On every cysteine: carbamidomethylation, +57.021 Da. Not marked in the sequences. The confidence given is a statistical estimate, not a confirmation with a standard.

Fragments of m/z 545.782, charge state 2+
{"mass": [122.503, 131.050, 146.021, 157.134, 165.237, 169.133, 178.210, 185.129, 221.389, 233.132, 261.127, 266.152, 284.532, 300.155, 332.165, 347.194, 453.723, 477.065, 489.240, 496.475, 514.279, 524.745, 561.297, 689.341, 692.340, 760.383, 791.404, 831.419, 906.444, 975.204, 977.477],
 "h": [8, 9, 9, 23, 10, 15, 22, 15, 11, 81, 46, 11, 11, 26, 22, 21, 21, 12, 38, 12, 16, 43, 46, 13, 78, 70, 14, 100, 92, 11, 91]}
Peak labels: 157.134 a2+, 185.129 b2+, 300.155 b3+, 453.723 y7++, 489.240 y8++, 561.297 y4+, 692.340 y5+, 791.404 y6+, 906.444 y7+, 977.477 y8+
Plausible peptides: {"IADVMEERK": "very strong"}
Mods: none
Intensity explained: 44%
Neutral mass: 1089.549 Da

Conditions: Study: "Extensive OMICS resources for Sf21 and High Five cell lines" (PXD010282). The study's record names Spodoptera frugiperda and Trichoplusia ni. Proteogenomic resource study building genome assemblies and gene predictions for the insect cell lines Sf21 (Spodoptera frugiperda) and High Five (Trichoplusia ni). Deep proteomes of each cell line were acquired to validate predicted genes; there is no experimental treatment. Sample details: strain: High Five; material: cells; extract: tryptic peptides, high pH reversed-phase prefractionated; method: MaxQuant Andromeda peak list, HCD FTMS. The enzyme used for digestion was trypsin. Processing: isotope clusters collapsed and converted to charge 1; other peaks left as measured.